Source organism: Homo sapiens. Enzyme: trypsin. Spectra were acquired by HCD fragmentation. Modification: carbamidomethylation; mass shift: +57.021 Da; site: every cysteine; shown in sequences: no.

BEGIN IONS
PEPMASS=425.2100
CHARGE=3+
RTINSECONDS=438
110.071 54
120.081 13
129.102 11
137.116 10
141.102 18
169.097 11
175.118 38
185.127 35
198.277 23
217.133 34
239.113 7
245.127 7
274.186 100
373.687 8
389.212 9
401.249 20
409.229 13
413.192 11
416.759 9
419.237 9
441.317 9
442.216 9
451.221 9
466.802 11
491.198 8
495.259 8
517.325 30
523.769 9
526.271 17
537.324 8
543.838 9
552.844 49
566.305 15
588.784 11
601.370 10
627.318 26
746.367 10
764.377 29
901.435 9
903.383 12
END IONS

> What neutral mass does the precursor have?
1272.608 Da, from (m/z − 1.00728) × 3.

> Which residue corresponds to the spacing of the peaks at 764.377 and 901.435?
A difference of 137.058 is observed; it matches histidine (H), residue mass 137.059.

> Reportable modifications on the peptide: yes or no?
No reportable modification.

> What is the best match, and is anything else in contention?
PFQHHTHDVR - 0.99

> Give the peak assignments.
175.118 [y1 +R]; 274.186 [y2 +V]; 389.212 [y3 +D]; 526.271 [y4 +H]; 627.318 [y5 +T]; 764.377 [y6 +H]; 901.435 [y7 +H]; 451.221 [y7++]; 588.784 [y9++ +FQ]; 245.127 [b2 +PF]; 746.367 [y6-H2O]; 373.687 [y6-H2O++]; 442.216 [y7-H2O++]; 217.133 [a2]; 239.113 [int HT]; 413.192 [int FQH]; 491.198 [int HTHD]; 110.071 [imm H]; 120.081 [imm F]

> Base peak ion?
What appears at m/z 274.186 is y2, namely the last 2 residues (VR), charge 1+.

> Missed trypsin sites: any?
No missed cleavages.

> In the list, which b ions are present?
b2.

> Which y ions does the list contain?
y1, y2, y3, y4, y5, y6, y7 and y9.